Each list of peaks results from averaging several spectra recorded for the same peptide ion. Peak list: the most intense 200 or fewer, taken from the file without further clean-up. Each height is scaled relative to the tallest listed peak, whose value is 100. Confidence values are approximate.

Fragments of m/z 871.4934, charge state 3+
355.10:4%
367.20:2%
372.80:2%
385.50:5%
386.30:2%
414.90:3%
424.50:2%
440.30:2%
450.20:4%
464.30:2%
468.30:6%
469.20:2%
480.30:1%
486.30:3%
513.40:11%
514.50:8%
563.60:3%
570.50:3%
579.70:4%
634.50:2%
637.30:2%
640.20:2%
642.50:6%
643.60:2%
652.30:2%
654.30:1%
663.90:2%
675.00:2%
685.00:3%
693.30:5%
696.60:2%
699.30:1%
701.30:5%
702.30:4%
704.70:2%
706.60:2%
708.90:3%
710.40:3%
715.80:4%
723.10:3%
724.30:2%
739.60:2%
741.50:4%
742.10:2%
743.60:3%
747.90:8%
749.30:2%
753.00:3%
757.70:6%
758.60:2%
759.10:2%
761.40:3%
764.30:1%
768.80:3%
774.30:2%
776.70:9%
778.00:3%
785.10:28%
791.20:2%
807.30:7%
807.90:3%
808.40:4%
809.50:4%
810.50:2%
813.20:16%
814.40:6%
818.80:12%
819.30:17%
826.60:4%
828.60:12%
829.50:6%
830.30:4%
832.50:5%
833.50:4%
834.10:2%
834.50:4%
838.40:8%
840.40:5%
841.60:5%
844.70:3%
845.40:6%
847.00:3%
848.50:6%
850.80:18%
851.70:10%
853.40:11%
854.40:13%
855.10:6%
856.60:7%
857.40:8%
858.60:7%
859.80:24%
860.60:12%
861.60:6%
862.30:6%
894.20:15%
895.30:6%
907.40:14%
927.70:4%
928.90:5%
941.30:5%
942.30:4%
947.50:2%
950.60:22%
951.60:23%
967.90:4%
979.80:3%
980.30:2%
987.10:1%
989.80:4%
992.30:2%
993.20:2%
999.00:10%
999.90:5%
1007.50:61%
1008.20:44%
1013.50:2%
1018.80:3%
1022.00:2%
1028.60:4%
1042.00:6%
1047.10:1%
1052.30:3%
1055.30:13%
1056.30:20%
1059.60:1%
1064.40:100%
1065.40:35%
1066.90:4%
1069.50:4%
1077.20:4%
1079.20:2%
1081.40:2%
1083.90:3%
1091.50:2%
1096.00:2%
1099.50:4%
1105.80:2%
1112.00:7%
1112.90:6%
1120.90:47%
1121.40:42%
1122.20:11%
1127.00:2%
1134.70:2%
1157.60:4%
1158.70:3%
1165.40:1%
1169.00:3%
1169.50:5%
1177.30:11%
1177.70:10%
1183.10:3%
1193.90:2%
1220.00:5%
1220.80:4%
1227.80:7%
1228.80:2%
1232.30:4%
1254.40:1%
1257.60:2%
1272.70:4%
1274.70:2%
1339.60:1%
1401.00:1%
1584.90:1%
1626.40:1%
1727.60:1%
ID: GTTLIINLSSVLKDETVWEKPLR (confidence 99%)
Elemental formula: C118H198N30O36 | Intensity explained: 33% | Residues the ladder does not order: G1-T2, S10-V11, L12-K13, T16-V17, K20-R23
Peak labels: y18++ 1064.40, y17++ 1007.50, y19++ 1120.90, y16++ 950.60, y14++ 850.80, y15++ 894.20, y18-H2O++ 1055.30, y6 828.60, y21+++ 818.80, y20++ 1177.30, y4 513.40, y17-NH3++ or y17-H2O++ 999.00, y6 iso1 829.50, y5 642.50, y9 1157.60, b8 826.60, y10 1272.70, y8 1028.60, b11 1099.50, b5 486.30, y9 iso1 1158.70, y5 iso1 643.60, b15 1584.90

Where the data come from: Sample organism: Rattus norvegicus. The fragmentation method was CID. Fragment m/z values are accurate only to about 0.5.